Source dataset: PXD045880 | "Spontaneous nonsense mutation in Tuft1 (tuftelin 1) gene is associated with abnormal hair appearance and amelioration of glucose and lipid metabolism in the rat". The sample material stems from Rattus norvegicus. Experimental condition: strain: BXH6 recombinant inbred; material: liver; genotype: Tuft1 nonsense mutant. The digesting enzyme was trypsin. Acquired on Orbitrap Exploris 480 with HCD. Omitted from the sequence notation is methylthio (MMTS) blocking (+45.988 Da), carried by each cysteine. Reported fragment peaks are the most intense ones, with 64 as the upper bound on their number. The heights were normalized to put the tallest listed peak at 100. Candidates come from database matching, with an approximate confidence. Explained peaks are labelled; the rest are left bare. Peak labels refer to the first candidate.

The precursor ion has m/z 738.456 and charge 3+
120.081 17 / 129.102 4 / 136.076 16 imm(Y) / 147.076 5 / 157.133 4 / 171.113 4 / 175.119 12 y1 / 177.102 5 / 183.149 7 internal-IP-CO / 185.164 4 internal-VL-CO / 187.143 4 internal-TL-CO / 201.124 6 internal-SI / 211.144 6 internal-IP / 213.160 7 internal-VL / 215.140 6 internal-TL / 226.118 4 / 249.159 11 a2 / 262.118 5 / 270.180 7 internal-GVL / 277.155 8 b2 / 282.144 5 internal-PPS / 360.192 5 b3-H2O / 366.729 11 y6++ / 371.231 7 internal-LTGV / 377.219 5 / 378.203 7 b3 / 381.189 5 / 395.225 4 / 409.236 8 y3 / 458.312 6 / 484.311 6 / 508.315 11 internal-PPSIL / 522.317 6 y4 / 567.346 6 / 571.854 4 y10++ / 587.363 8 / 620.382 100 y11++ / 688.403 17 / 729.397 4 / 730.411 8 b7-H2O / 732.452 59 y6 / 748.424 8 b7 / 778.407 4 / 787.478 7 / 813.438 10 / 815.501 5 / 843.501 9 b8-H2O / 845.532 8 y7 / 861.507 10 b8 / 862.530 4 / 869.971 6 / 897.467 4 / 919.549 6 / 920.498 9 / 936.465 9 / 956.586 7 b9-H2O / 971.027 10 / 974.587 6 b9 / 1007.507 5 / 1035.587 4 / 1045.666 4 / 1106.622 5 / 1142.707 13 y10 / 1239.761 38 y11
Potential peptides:
* IYTLTGVLIPPSILPILPHR (prob. 0.99)
Monoisotopic mass: 2212.3347 Da
Matched intensity: 68%
Protein: Stabilin 2 (Stab2, F1LZZ6)
Location: 649-668
Organism: Rattus norvegicus
Precursor neutral mass: 2212.346 Da